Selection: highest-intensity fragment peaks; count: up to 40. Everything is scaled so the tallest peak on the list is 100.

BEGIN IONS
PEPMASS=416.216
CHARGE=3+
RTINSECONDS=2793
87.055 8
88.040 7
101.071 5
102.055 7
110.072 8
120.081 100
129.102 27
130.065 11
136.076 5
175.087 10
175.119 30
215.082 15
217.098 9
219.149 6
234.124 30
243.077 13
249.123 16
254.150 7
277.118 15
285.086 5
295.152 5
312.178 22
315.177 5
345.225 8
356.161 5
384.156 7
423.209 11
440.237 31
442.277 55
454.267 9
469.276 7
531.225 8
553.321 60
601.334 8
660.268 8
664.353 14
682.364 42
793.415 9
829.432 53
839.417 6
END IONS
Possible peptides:
1. NFGVFELQHR (confidence 0.99)
PTMs: none
Elemental formula: C57H83N17O15
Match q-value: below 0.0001
Protein: DNA-binding protein HU (hup, A0A0B7H1W1)
Location: 51-60
Measured neutral mass: 1245.626 Da
Order taken from the database: N1-V4
Explained peaks: 120.081 = imm. F | 553.321 = y4 | 829.432 = y6 | 682.364 = y5 | 440.237 = y3 | 234.124 = a2 | 175.119 = y1 | 312.178 = y2 | 249.123 = internal FE-CO | 277.118 = internal FE | 664.353 = y5-H2O | 423.209 = y3-NH3 | 110.072 = imm. H | 87.055 = a1 | 102.055 = imm. E | 101.071 = imm. Q | 295.152 = y2-NH3

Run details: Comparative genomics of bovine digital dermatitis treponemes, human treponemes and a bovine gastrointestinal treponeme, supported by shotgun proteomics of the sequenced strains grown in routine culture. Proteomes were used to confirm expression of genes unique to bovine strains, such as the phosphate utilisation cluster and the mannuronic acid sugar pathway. The sample: organism: Treponema phagedenis; material: cell pellet. Protease for the digest: trypsin. Instrument = Q Exactive.